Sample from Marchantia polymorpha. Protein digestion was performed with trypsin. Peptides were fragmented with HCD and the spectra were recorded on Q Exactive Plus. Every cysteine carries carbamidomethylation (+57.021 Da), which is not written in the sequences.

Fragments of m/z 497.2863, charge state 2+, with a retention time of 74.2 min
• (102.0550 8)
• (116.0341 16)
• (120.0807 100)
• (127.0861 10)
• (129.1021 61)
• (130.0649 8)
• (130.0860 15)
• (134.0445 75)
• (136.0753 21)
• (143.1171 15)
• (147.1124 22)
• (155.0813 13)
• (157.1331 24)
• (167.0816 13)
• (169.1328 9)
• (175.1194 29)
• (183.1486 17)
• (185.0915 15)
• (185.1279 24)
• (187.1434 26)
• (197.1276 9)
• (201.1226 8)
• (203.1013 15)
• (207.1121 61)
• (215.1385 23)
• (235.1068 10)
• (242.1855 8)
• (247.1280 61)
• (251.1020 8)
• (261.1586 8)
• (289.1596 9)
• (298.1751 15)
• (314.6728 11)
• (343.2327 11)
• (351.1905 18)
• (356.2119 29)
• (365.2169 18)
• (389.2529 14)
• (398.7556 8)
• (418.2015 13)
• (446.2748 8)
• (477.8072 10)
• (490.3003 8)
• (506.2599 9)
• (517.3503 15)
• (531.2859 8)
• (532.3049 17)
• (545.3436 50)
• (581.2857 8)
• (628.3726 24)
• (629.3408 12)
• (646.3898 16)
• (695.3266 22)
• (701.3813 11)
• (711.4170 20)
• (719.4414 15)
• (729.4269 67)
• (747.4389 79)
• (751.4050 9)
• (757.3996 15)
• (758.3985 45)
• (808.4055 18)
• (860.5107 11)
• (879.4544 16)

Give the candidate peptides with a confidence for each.
  KLFGVTTLD: 99%

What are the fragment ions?
116.03	y1-H2O
120.08	imm F
134.04	y1
242.19	b2
247.13	y2
365.22	b7-H2O++
389.25	b3
446.27	b4
517.35	a5
545.34	b5
646.39	b6
719.44	a7
729.43	b7-H2O
747.44	b7

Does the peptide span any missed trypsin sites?
Yes; the enzyme missed 1, after K1.

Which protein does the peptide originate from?
malate dehydrogenase (AXG93_3756s1060, A0A176VFG8), residues 279 to 287; number of other genes with the same peptide: 3.